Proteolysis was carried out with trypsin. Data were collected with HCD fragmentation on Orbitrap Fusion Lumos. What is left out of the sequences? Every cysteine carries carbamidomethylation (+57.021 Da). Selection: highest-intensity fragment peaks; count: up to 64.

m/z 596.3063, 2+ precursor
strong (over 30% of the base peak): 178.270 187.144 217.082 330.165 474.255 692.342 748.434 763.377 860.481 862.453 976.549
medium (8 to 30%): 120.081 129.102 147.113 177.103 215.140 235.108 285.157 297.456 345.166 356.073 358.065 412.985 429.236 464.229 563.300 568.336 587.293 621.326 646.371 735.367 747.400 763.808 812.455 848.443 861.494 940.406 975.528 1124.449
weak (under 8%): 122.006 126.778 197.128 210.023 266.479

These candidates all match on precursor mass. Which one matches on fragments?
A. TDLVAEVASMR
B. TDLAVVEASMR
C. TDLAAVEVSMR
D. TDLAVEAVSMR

Choice A (TDLVAEVASMR).

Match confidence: very strong
Annotated peaks: 217.082 (b2), 330.165 (b3), 429.236 (b4), 464.229 (y4), 563.300 (y5), 587.293 (parent-H2O++), 692.342 (y6), 763.377 (y7), 862.453 (y8), 975.528 (y9)